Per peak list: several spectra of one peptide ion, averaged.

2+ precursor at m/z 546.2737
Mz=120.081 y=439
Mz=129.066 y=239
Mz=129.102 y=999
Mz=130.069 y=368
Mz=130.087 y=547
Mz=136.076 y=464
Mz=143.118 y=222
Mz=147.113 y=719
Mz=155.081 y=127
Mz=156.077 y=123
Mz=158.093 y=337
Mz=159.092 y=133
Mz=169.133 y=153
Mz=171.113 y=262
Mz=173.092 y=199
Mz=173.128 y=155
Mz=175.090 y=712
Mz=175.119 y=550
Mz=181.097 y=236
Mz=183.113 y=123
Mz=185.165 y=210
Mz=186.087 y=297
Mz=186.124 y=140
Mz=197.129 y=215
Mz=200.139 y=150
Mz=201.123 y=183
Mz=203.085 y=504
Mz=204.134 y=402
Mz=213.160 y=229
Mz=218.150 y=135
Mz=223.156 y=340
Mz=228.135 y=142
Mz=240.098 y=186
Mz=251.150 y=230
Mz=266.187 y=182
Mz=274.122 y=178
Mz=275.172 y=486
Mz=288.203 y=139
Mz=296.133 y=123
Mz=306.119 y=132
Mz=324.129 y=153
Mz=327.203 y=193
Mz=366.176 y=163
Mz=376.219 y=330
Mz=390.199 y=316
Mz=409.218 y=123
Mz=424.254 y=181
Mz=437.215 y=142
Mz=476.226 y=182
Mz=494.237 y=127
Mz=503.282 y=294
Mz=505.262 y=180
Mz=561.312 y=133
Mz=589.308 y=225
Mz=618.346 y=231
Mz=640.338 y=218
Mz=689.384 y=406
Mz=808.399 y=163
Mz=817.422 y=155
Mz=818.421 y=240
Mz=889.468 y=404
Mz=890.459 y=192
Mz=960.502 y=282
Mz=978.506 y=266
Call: MAAEALESAAK
Confidence: 99%
Close rivals: n/a
Modifications: none
Theoretical neutral mass: 1090.5329 Da
Backbone bonds with an ion: 9 of 10
Residues whose order the peaks leave open: S8-A9
Assigned peaks: {"129.102": "y1-H2O", "130.087": "y1-NH3", "147.113": "y1", "175.090": "a2", "200.139": "y2-H2O", "201.123": "y2-NH3", "203.085": "b2", "218.150": "y2", "274.122": "b3", "376.219": "y4", "505.262": "y5", "618.346": "y6", "689.384": "y7", "818.421": "y8", "889.468": "y9", "890.459": "y9 isotope", "960.502": "y10"}

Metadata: The analysed material came from Escherichia coli. Frag. method: HCD.